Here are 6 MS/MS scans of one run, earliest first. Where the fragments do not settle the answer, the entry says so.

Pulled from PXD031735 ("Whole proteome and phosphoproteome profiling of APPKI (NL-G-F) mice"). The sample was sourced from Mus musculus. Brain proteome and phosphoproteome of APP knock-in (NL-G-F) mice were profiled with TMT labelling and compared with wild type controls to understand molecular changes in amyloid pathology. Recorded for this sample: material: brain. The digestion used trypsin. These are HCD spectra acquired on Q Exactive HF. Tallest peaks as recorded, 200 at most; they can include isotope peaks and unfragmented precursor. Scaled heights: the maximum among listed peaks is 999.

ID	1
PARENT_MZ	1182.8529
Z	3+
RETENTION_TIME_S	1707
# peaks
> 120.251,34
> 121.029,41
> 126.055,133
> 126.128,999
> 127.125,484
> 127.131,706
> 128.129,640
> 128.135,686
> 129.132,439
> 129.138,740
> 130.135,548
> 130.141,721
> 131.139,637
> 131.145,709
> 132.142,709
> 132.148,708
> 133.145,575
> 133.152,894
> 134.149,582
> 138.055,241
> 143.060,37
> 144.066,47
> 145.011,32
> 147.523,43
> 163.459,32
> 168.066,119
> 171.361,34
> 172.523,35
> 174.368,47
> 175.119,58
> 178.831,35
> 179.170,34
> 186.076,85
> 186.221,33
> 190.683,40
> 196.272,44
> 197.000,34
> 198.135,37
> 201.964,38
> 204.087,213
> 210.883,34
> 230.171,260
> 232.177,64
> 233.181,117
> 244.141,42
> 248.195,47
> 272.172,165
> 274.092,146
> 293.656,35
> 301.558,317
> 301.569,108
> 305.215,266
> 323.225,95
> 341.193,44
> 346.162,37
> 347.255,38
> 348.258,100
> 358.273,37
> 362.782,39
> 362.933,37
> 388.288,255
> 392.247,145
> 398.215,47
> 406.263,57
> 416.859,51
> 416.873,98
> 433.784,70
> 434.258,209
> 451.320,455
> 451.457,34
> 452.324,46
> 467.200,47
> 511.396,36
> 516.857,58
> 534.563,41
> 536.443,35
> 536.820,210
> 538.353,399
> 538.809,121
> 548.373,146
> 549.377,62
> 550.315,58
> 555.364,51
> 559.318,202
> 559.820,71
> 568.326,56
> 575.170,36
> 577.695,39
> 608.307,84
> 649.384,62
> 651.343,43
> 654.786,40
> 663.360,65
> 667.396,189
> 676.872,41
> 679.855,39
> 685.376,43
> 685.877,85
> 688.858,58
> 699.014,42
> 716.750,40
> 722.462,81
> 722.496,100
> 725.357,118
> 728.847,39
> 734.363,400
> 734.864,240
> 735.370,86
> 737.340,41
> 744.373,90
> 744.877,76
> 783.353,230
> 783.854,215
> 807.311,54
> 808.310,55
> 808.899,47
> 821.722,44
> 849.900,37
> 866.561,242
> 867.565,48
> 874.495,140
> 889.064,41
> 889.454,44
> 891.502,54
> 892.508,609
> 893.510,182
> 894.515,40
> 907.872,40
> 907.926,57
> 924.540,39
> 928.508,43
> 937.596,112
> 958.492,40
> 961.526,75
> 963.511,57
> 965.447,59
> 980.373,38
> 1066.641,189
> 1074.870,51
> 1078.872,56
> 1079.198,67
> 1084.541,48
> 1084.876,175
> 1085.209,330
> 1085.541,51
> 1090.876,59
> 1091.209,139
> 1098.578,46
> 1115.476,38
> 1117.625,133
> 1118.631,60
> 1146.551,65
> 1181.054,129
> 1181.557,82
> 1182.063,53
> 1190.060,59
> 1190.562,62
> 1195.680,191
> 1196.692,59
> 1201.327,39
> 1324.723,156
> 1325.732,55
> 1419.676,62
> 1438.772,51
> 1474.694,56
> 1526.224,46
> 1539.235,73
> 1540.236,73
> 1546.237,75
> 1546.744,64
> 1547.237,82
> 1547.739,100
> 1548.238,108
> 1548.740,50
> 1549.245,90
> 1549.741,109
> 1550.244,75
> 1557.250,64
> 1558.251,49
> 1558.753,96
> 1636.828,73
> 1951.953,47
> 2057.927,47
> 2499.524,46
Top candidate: [TMTpro]-EK[TMTpro]AEEEGGS[Phospho]EEEGS[Phospho]DRS[Phospho]PQESK[TMTpro], strong, 85%
Theoretical neutral mass: 3545.5307 Da
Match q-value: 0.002
Source protein: Neurofilament medium polypeptide (Nefm, P08553)
Assigned peaks: 126.13 is reporter ion; 127.13 is reporter ion; 127.13 is reporter ion; 128.13 is reporter ion; 128.14 is reporter ion; 129.13 is reporter ion; 129.14 is reporter ion; 130.14 is reporter ion; 130.14 is reporter ion; 131.14 is reporter ion; 131.15 is reporter ion; 132.14 is reporter ion; 132.15 is reporter ion; 133.15 is reporter ion; 133.15 is reporter ion; 134.15 is reporter ion; 305.22 is cleaved tag; 406.26 is a1; 433.78 is b2 2+; 434.26 is b1; 451.32 is y1; 452.32 is y1 M+1; 538.35 is y2; 559.32 is y7-H3PO4 2+; 559.82 is y7-H3PO4 2+ M+1; 608.31 is y7 2+; 649.38 is y3-H2O; 667.40 is y3; 728.85 is y10-H3PO4 2+; 866.56 is b2; 867.57 is b2 M+1; 874.50 is y5-H2O; 892.51 is y5; 893.51 is y5 M+1; 894.52 is y5 M+2; 937.60 is b3; 961.53 is y6-H3PO4; 1066.64 is b4; 1117.63 is y7-H3PO4; 1118.63 is y7-H3PO4 M+1; 1195.68 is b5; 1196.69 is b5 M+1; 1324.72 is b6; 1325.73 is b6 M+1; 1438.77 is b8; 1636.83 is b10-H3PO4; 1951.95 is b13-H3PO4

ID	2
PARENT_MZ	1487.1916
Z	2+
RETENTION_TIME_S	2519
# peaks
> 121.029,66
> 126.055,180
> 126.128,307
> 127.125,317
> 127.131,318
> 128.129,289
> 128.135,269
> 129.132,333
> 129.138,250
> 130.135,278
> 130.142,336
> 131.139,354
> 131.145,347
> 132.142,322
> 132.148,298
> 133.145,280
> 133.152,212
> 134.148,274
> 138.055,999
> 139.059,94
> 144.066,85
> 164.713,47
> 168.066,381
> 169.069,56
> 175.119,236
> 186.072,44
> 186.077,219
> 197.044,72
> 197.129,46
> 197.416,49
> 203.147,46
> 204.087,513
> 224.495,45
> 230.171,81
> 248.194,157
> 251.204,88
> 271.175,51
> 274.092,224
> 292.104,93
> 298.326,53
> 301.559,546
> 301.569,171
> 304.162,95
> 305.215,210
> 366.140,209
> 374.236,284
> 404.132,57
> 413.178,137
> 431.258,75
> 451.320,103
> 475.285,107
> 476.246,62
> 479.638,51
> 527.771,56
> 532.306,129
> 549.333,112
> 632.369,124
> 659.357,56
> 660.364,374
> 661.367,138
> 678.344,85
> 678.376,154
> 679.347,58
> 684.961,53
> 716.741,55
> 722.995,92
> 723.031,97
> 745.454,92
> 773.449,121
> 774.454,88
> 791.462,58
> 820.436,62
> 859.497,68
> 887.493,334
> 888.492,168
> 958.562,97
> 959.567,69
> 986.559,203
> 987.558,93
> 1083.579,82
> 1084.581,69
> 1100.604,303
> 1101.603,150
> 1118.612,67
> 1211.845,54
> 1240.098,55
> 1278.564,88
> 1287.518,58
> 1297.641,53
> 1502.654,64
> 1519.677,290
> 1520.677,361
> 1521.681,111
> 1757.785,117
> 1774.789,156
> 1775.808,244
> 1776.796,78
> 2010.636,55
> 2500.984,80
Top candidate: [TMTpro]-S[Phospho]TGQLNVNPGTPGSGGGGGGSGNTTTAER as its M+1 isotope, strong, 85%
Theoretical neutral mass: 2971.3593 Da
Source protein: Protein furry homolog (Fry, E9Q8I9)
Assigned peaks: 126.13 is reporter ion; 127.13 is reporter ion; 127.13 is reporter ion; 128.13 is reporter ion; 128.14 is reporter ion; 129.13 is reporter ion; 129.14 is reporter ion; 130.14 is reporter ion; 130.14 is reporter ion; 131.14 is reporter ion; 131.15 is reporter ion; 132.14 is reporter ion; 132.15 is reporter ion; 133.15 is reporter ion; 133.15 is reporter ion; 134.15 is reporter ion; 175.12 is y1; 304.16 is y2; 305.22 is cleaved tag; 413.18 is internal PGSGGG; 475.29 is b2-H3PO4; 476.25 is y4; 532.31 is b3-H3PO4; 660.36 is b4-H3PO4; 661.37 is b4-H3PO4 M+1; 678.34 is y6; 679.35 is y6 M+1; 773.45 is b5-H3PO4; 774.45 is b5-H3PO4 M+1; 887.49 is b6-H3PO4; 888.49 is b6-H3PO4 M+1; 986.56 is b7-H3PO4; 987.56 is b7-H3PO4 M+1; 1100.60 is b8-H3PO4; 1101.60 is b8-H3PO4 M+1; 1278.56 is y15; 1502.65 is y18-NH3; 1519.68 is y18; 1520.68 is y18 M+1; 1521.68 is y18 M+2; 1757.79 is y21-NH3; 1774.79 is y21

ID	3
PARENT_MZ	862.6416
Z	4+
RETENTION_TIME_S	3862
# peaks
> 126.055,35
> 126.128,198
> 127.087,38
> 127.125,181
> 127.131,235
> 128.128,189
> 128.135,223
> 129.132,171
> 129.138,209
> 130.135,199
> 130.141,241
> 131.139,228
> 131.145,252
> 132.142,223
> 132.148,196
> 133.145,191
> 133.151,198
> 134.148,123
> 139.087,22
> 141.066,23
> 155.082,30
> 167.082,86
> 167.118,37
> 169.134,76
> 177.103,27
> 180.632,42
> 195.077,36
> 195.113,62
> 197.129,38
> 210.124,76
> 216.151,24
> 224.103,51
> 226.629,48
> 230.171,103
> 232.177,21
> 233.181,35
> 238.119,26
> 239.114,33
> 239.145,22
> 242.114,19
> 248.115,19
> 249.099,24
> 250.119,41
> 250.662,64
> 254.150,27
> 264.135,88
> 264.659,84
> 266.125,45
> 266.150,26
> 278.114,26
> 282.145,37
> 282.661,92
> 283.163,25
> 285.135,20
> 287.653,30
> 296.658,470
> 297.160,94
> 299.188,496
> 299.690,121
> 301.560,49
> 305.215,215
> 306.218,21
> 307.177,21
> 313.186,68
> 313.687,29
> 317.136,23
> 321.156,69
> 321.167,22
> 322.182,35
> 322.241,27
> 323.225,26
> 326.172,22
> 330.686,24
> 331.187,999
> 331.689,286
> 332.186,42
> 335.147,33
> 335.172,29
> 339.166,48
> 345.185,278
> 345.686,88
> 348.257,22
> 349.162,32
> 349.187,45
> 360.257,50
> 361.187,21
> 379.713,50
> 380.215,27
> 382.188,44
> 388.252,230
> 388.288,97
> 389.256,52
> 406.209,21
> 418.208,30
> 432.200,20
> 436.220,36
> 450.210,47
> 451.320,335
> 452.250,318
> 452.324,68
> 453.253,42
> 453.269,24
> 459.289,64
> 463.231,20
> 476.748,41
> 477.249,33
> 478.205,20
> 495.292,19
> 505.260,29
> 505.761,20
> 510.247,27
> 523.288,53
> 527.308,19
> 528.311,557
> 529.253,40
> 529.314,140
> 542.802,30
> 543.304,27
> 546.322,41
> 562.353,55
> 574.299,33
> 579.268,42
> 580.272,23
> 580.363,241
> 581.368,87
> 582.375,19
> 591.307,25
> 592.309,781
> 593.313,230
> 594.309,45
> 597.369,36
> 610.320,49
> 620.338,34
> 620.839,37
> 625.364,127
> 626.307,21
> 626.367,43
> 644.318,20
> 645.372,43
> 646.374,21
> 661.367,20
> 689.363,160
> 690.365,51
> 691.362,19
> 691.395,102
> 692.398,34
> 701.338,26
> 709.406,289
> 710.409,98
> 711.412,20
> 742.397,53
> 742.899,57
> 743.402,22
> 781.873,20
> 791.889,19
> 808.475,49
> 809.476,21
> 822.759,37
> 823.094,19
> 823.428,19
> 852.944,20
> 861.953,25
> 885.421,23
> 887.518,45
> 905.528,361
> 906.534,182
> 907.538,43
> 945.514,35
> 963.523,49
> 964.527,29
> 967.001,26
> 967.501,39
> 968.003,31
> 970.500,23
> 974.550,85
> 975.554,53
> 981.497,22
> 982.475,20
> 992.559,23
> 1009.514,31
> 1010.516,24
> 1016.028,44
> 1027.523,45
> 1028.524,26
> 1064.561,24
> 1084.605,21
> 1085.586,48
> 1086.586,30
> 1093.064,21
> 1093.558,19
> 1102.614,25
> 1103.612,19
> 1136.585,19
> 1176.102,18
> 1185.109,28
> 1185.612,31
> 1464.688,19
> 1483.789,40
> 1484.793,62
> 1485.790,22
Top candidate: [TMTpro]-M[Oxidation]AS[Phospho]PPPSGPPSAAHT[Phospho]PFHQS[Phospho]PVEEK[TMTpro], moderate, 80%; [TMTpro]-M[Oxidation]AS[Phospho]PPPSGPPS[Phospho]AAHTPFHQS[Phospho]PVEEK[TMTpro], very weak, 15%
Source protein: Microtubule-associated protein 1A (Map1a, Q9QYR6)
Assigned peaks, taking the likeliest candidate: 126.13 is reporter ion; 127.13 is reporter ion; 127.13 is reporter ion; 128.13 is reporter ion; 128.14 is reporter ion; 129.13 is reporter ion; 129.14 is reporter ion; 130.14 is reporter ion; 130.14 is reporter ion; 131.14 is reporter ion; 131.15 is reporter ion; 132.14 is reporter ion; 132.15 is reporter ion; 133.15 is reporter ion; 133.15 is reporter ion; 134.15 is reporter ion; 224.10 is internal PSG-H2O; 242.11 is internal PSG; 264.14 is internal PPS-H2O; 282.15 is internal PPS; 305.22 is cleaved tag; 306.22 is cleaved tag M+1; 326.17 is internal PVE; 339.17 is internal PPSG; 382.19 is internal PFH; 436.22 is internal PPPSG; 451.32 is y1; 452.25 is b1; 452.32 is y1 M+1; 453.25 is b1 M+1; 453.27 is y5 2+; 459.29 is b2-CH4SO; 495.29 is a2; 510.25 is internal PFHQ; 523.29 is b2; 562.35 is y2-H2O; 580.36 is y2; 581.37 is y2 M+1; 582.38 is y2 M+2; 592.31 is b3-H3PO4; 593.31 is b3-H3PO4 M+1; 620.34 is y8-H3PO4 2+; 620.84 is y8-H3PO4 2+ M+1; 689.36 is b4-H3PO4; 690.37 is b4-H3PO4 M+1; 691.36 is b4-H3PO4 M+2; 691.40 is y3-H2O; 692.40 is y3-H2O M+1; 709.41 is y3; 710.41 is y3 M+1; 711.41 is y3 M+2; 742.40 is y10-H3PO4 2+; 742.90 is y10-H3PO4 2+ M+1; 743.40 is y10-H3PO4 2+ M+2; 808.48 is y4; 809.48 is y4 M+1; 887.52 is y5-H2O; 905.53 is y5; 906.53 is y5 M+1; 907.54 is y5 M+2; 970.50 is b7-H3PO4; 974.55 is y6-H3PO4; 975.55 is y6-H3PO4 M+1; 1027.52 is b8-H3PO4; 1028.52 is b8-H3PO4 M+1; 1102.61 is y7-H3PO4; 1103.61 is y7-H3PO4 M+1; 1483.79 is y10-H3PO4; 1484.79 is y10-H3PO4 M+1; 1485.79 is y10-H3PO4 M+2

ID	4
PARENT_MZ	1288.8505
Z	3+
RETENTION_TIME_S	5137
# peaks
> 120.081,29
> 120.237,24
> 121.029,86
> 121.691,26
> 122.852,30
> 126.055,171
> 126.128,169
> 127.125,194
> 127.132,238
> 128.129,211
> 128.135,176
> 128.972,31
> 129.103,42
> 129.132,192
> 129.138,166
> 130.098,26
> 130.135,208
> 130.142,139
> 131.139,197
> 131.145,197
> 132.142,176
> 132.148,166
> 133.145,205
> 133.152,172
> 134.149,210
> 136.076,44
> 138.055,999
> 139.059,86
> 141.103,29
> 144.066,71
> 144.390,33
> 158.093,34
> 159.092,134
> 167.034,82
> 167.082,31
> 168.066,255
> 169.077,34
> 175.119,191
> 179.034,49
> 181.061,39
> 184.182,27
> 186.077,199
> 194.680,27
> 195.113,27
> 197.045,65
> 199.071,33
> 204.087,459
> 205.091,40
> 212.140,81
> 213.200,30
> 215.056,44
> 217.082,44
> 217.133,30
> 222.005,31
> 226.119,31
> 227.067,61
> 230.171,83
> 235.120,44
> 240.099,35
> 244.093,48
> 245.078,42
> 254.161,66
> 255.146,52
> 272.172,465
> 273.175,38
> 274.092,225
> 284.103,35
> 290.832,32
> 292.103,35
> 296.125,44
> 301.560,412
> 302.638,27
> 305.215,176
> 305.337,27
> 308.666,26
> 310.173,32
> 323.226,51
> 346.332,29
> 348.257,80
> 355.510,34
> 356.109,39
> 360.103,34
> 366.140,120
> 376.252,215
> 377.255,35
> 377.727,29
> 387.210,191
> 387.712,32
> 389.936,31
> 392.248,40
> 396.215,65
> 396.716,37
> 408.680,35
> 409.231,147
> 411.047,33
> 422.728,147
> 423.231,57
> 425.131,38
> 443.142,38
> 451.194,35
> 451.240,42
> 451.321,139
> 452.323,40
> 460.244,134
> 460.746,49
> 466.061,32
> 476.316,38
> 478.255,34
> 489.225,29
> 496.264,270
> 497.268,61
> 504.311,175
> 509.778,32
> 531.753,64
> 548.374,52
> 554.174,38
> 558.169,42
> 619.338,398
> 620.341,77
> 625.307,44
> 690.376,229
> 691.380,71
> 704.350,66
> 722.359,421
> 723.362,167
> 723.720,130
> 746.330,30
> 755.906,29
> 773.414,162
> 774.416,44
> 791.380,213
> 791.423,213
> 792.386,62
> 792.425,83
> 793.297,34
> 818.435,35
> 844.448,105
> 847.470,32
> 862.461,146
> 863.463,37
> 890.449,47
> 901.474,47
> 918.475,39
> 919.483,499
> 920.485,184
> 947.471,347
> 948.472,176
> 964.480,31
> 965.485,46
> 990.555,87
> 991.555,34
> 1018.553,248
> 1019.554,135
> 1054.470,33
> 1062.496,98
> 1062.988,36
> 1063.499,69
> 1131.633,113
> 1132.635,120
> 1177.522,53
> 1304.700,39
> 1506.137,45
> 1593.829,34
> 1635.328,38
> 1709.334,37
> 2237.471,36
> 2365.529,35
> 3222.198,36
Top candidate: [TMTpro]-AQDATAGVLWNEEDT[Phospho]DEDEDDDGVS[Phospho]PESHPR as its M+1 isotope, weak, 55%; [TMTpro]-AQDATAGVLWN[Deamidated]EEDT[Phospho]DEDEDDDGVS[Phospho]PESHPR, weak, 40%
Source protein: 28S rRNA (cytosine-C(5))-methyltransferase (Nop2, Q922K7)
Assigned peaks, taking the likeliest candidate: 126.13 is reporter ion; 127.13 is reporter ion; 127.13 is reporter ion; 128.13 is reporter ion; 128.14 is reporter ion; 129.13 is reporter ion; 129.14 is reporter ion; 130.14 is reporter ion; 130.14 is reporter ion; 131.14 is reporter ion; 131.15 is reporter ion; 132.14 is reporter ion; 132.15 is reporter ion; 133.15 is reporter ion; 133.15 is reporter ion; 134.15 is reporter ion; 158.09 is y1-NH3; 159.09 is imm W; 175.12 is y1; 199.07 is internal ES-H2O; 217.08 is internal ES; 227.07 is internal ED-H2O; 235.12 is internal HP; 244.09 is internal QD; 245.08 is internal ED; 254.16 is y2-H2O; 255.15 is y2-NH3; 272.17 is y2; 273.18 is y2 M+1; 305.22 is cleaved tag; 348.26 is a1; 360.10 is internal DED; 376.25 is b1; 377.26 is b1 M+1; 409.23 is y3; 451.19 is internal PESH; 476.32 is a2; 478.26 is y4-H2O; 496.26 is y4; 497.27 is y4 M+1; 504.31 is b2; 531.75 is y10-H3PO4 2+; 619.34 is b3; 620.34 is b3 M+1; 625.31 is y5; 690.38 is b4; 691.38 is b4 M+1; 704.35 is y6-H2O; 722.36 is y6; 723.36 is y6 M+1; 773.41 is b5-H2O; 774.42 is b5-H2O M+1; 791.38 is y7-H3PO4; 791.42 is b5; 792.39 is y7-H3PO4 M+1; 792.43 is b5 M+1; 844.45 is b6-H2O; 862.46 is b6; 863.46 is b6 M+1; 890.45 is y8-H3PO4; 901.47 is b7-H2O; 919.48 is b7; 920.49 is b7 M+1; 947.47 is y9-H3PO4; 948.47 is y9-H3PO4 M+1; 990.56 is a8; 991.56 is a8 M+1; 1018.55 is b8; 1019.55 is b8 M+1; 1062.50 is y10-H3PO4; 1063.50 is y10-H3PO4 M+1; 1131.63 is b9; 1132.64 is b9 M+1; 1177.52 is y11-H3PO4; 3222.20 is b26-NH3

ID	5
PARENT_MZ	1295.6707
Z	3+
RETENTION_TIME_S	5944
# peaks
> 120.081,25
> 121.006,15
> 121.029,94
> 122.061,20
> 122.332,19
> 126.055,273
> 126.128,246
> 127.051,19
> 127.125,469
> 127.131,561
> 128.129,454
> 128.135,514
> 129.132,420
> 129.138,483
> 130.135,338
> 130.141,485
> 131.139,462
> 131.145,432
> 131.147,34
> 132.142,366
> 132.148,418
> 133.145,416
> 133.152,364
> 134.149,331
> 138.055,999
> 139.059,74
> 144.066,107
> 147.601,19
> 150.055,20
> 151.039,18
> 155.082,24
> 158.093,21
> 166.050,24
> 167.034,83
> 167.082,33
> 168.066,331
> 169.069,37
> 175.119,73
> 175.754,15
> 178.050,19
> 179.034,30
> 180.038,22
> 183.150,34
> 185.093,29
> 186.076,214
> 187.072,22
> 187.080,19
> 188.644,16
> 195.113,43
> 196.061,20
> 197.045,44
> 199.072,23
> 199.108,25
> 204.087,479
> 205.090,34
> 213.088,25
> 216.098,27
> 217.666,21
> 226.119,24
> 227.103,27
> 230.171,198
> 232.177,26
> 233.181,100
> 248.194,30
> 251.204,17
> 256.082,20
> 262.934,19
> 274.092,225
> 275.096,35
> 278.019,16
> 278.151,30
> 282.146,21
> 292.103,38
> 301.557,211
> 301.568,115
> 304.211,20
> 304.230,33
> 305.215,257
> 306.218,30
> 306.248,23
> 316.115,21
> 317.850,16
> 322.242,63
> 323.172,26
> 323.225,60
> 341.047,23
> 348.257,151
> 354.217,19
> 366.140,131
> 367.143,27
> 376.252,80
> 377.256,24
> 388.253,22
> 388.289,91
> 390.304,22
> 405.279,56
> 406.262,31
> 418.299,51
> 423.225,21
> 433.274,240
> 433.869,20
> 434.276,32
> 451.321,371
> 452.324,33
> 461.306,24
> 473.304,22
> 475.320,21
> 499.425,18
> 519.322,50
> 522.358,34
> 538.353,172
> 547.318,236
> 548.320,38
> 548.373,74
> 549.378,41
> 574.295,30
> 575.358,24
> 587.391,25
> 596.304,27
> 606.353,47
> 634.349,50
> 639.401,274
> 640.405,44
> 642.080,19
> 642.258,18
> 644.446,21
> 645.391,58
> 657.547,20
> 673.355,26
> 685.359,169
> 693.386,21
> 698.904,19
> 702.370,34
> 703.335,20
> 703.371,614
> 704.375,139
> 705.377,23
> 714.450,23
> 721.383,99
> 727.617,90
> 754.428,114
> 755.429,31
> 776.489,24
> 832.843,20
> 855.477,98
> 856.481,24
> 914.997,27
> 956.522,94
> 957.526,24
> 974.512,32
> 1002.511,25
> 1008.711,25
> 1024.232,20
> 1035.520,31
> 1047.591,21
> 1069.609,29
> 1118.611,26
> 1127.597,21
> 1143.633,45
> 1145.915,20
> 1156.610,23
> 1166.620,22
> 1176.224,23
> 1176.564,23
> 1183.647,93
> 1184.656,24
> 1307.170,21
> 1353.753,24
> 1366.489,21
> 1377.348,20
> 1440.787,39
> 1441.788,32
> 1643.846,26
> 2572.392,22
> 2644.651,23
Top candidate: [TMTpro]-QNSSPPSS[Phospho]LNK[TMTpro]NNSAIDSGINLTTDTSK[TMTpro] as its M+2 isotope, weak, 50%; [TMTpro]-QNSSPPSSLNK[TMTpro]NNS[Phospho]AIDSGINLTTDTSK[TMTpro] as its M+2 isotope, very weak, 25%; [TMTpro]-QNSSPPSS[Phospho]LNK[TMTpro]NN[Deamidated]SAIDSGINLTTDTSK[TMTpro] as its M+1 isotope, very weak, 5%
Assigned peaks, taking the likeliest candidate: 126.13 is reporter ion; 127.13 is reporter ion; 127.13 is reporter ion; 128.13 is reporter ion; 128.14 is reporter ion; 129.13 is reporter ion; 129.14 is reporter ion; 130.14 is reporter ion; 130.14 is reporter ion; 131.14 is reporter ion; 131.15 is reporter ion; 131.15 is reporter ion; 132.14 is reporter ion; 132.15 is reporter ion; 133.15 is reporter ion; 133.15 is reporter ion; 134.15 is reporter ion; 282.15 is internal SPP; 305.22 is cleaved tag; 306.22 is cleaved tag M+1; 405.28 is a1; 433.27 is b1; 434.28 is b1 M+1; 451.32 is y1; 452.32 is y1 M+1; 519.32 is a2; 538.35 is y2; 547.32 is b2; 548.32 is b2 M+1; 606.35 is a3; 634.35 is b3; 639.40 is y3; 640.41 is y3 M+1; 693.39 is a4; 703.37 is b4-H2O; 704.38 is b4-H2O M+1; 705.38 is b4-H2O M+2; 721.38 is b4; 754.43 is y4; 755.43 is y4 M+1; 855.48 is y5; 856.48 is y5 M+1; 956.52 is y6; 957.53 is y6 M+1; 1002.51 is b7; 1069.61 is y7; 1166.62 is y8-NH3; 1183.65 is y8; 1184.66 is y8 M+1; 1353.75 is y10; 1440.79 is y11; 1441.79 is y11 M+1

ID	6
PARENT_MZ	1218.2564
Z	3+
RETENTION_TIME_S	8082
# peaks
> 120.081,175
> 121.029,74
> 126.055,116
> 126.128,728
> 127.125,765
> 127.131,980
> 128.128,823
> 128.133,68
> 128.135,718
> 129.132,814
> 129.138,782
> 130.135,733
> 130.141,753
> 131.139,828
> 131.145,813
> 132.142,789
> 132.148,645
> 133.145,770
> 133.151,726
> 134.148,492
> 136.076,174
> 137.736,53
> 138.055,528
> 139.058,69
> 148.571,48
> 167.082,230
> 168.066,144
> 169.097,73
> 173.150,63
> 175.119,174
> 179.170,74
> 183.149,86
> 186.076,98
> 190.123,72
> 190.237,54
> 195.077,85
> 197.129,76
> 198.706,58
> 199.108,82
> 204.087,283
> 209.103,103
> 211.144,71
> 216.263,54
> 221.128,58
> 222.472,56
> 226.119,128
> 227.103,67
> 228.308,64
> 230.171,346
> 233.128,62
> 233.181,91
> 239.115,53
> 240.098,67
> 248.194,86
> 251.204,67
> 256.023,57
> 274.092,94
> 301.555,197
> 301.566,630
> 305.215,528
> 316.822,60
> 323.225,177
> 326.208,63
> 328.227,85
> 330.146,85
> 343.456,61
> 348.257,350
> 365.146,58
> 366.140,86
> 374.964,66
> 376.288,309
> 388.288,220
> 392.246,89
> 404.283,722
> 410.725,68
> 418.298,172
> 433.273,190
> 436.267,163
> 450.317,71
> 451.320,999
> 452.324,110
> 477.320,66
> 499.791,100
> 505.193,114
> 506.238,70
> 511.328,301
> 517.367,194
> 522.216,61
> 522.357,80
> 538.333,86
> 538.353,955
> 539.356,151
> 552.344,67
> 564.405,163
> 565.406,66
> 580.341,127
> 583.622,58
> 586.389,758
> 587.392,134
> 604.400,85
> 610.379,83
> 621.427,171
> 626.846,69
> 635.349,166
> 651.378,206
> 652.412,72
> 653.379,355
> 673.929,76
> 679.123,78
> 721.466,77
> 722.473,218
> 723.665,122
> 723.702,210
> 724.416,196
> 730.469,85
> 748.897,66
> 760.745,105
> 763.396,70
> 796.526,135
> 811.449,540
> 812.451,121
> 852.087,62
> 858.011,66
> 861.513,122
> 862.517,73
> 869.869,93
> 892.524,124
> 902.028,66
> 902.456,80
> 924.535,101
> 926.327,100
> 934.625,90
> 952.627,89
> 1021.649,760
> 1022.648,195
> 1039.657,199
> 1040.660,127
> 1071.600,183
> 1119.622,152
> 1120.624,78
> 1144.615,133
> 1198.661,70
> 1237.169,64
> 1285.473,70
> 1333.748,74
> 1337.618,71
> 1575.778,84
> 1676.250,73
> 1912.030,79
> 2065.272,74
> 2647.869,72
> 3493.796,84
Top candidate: [TMTpro]-VLS[Phospho]PLRSPPLLGS[Phospho]ES[Phospho]PYEDFLSADSK[TMTpro], weak, 45%; [TMTpro]-VLS[Phospho]PLRSPPLLGSES[Phospho]PY[Phospho]EDFLSADSK[TMTpro], very weak, 15%; [TMTpro]-VLSPLRS[Phospho]PPLLGS[Phospho]ES[Phospho]PYEDFLSADSK[TMTpro], very weak, 5%
Assigned peaks, taking the likeliest candidate: 120.08 is imm F; 126.13 is reporter ion; 127.13 is reporter ion; 127.13 is reporter ion; 128.13 is reporter ion; 128.13 is reporter ion; 128.14 is reporter ion; 129.13 is reporter ion; 129.14 is reporter ion; 130.14 is reporter ion; 130.14 is reporter ion; 131.14 is reporter ion; 131.15 is reporter ion; 132.14 is reporter ion; 132.15 is reporter ion; 133.15 is reporter ion; 133.15 is reporter ion; 134.15 is reporter ion; 136.08 is imm Y; 305.22 is cleaved tag; 376.29 is a1; 404.28 is b1; 451.32 is y1; 452.32 is y1 M+1; 505.19 is internal PYED; 517.37 is b2; 538.35 is y2; 539.36 is y2 M+1; 586.39 is b3-H3PO4; 587.39 is b3-H3PO4 M+1; 653.38 is y3; 673.93 is b10-H3PO4 2+; 724.42 is y4; 730.47 is b11-H3PO4 2+; 796.53 is b5-H3PO4; 811.45 is y5; 812.45 is y5 M+1; 924.54 is y6; 952.63 is b6-H3PO4; 1039.66 is b7-H3PO4; 1040.66 is b7-H3PO4 M+1; 1071.60 is y7; 1119.62 is b7-H2O; 1120.62 is b7-H2O M+1; 1575.78 is y11